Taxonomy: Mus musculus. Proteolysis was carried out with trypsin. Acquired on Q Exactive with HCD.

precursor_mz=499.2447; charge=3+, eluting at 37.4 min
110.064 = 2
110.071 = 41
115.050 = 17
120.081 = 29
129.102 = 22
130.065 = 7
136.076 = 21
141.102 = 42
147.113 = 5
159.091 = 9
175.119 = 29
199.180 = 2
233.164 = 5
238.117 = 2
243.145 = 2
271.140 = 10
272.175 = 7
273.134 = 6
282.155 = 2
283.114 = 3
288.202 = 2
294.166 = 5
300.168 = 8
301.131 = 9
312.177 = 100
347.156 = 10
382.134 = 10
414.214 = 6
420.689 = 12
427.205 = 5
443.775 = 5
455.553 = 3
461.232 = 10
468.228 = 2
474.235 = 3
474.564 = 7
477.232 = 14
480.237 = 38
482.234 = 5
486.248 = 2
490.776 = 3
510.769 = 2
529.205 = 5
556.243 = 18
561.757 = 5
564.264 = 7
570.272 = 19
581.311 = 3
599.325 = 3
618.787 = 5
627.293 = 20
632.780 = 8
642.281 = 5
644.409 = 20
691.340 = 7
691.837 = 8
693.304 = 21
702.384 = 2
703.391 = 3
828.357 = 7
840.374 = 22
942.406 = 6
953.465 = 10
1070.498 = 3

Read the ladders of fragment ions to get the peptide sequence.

A neutral mass of 1494.712 Da follows from the precursor at m/z 499.2447 with charge 3+.

y series | from C-terminus | start H2O + H+ (19.018):
y1 175.119: +156.101 = R
y2 312.177: +137.058 = H
y3 427.205: +115.028 = D
y4 556.243: +129.038 = E
y5 693.304: +137.061 = H
y6 840.374: +147.070 = F
y7 953.465: +113.091 = L/I
MH+ - last y ion: 542.25 = a gap that this step does not resolve

So far the sequence reads (542.25 Da)LFHEDHR, with masses in place of the unread parts. L = Leu or Ile.

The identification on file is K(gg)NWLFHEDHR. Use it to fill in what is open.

The gap of 542.25 is K(gg)NW, calculated 542.260.
Total: 1494.712 Da calculated, 1494.712 Da from the precursor.

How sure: firm, 99%
Ions assigned: Imm-H 110.07, Imm-F 120.08, Imm-W 159.09, y1 175.12, internal WL-CO 272.18, internal NW-CO 273.13, y2-H2O 294.17, internal WL 300.17, internal NW 301.13, y2 312.18, y5^2 347.16, internal HED 382.13, internal NWL 414.21, y6^2 420.69, y3 427.21, y7-H2O^2 468.23, y7^2 477.23, internal FHED 529.21, y4 556.24, y8-NH3^2 561.76, y8^2 570.27, y9^2 627.29, y5 693.30, y6 840.37, y7 953.47